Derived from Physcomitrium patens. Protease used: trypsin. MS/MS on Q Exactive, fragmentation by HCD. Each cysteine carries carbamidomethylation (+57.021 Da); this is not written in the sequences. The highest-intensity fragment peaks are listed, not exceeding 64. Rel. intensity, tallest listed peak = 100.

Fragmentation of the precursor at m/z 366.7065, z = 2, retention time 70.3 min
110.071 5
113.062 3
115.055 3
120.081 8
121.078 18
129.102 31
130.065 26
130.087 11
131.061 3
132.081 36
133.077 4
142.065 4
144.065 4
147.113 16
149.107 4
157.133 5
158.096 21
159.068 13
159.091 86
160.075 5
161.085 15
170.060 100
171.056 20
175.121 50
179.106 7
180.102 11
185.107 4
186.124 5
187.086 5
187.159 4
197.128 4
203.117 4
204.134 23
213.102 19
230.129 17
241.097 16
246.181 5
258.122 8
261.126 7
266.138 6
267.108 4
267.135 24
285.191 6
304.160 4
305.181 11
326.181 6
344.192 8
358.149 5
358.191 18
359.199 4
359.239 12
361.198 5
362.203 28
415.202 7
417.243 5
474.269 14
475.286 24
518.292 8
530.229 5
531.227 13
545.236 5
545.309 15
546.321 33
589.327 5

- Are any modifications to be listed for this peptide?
  No, there is none to report.

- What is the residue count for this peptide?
  7 residues in total.

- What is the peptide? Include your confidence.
  WAIGTGK (confidence 99%)

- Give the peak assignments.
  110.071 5 none
113.062 3 none
115.055 3 none
120.081 8 none
121.078 18 none
129.102 31 y1-H2O
130.065 26 none
130.087 11 y1-NH3
131.061 3 none
132.081 36 none
133.077 4 none
142.065 4 none
144.065 4 none
147.113 16 y1
149.107 4 none
157.133 5 none
158.096 21 none
159.068 13 none
159.091 86 Imm-W
160.075 5 none
161.085 15 none
170.060 100 none
171.056 20 none
175.121 50 none
179.106 7 none
180.102 11 none
185.107 4 none
186.124 5 y2-H2O
187.086 5 none
187.159 4 none
197.128 4 none
203.117 4 none
204.134 23 y2
213.102 19 none
230.129 17 a2
241.097 16 none
246.181 5 none
258.122 8 b2
261.126 7 none
266.138 6 none
267.108 4 none
267.135 24 none
285.191 6 none
304.160 4 none
305.181 11 y3
326.181 6 none
344.192 8 y4-H2O
358.149 5 none
358.191 18 precursor-NH3^2+
359.199 4 none
359.239 12 none
361.198 5 none
362.203 28 y4
415.202 7 none
417.243 5 none
474.269 14 none
475.286 24 y5
518.292 8 none
530.229 5 none
531.227 13 none
545.236 5 none
545.309 15 none
546.321 33 y6
589.327 5 none

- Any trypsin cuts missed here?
  No.

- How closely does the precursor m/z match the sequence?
  The mass error is +2.5 ppm, as the calculated m/z is 366.7056.

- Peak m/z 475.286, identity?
  The signal at m/z 475.286 is annotated y5: the last 5 residues (IGTGK), charge 1+.